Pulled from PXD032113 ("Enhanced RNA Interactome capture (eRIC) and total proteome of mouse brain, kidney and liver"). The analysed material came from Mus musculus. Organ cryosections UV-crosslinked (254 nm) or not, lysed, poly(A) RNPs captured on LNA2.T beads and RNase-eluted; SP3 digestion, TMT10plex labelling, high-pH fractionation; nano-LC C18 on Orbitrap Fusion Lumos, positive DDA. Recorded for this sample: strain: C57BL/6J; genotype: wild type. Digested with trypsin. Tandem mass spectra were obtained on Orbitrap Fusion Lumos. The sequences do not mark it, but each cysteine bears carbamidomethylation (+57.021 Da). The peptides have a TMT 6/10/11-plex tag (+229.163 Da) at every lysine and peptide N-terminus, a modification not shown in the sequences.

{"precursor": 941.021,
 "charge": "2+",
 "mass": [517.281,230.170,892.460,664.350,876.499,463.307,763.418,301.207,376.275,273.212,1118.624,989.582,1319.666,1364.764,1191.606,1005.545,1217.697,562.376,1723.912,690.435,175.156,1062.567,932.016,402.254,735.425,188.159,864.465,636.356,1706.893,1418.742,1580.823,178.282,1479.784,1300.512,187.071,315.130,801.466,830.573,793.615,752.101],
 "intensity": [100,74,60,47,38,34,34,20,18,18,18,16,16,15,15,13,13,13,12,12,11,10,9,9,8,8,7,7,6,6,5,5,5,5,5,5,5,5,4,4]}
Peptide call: ATDFVEIGEQVSK
Confidence: 0.99
Close rivals: none found
Mods: only the fixed ones
Intensity explained: 92%
Protein match: Sterile alpha motif domain-containing protein 9-like (Samd9l, Q69Z37)
Position in protein: 762-774
Precursor neutral mass: 1880.027 Da
Stretches of unproven order: none
Peak annotations: 376.275 y1 +K | 463.307 y2 +S | 562.376 y3 +V | 690.435 y4 +Q | 876.499 y6 +GE | 989.582 y7 +I | 1118.624 y8 +E | 1217.697 y9 +V | 1364.764 y10 +F | 1479.784 y11 +D | 1580.823 y12 +T | 301.207 b1 +A | 402.254 b2 +T | 517.281 b3 +D | 664.350 b4 +F | 763.418 b5 +V | 892.460 b6 +E | 1005.545 b7 +I | 1062.567 b8 +G | 1191.606 b9 +E | 1319.666 b10 +Q | 1418.742 b11 +V | 801.466 y5-H2O | 273.212 a1 | 636.356 a4 | 735.425 a5 | 864.465 a6 | 932.016 prec-H2O(2+) | 187.071 int GE | 315.130 int GEQ | 230.170 cleaved tag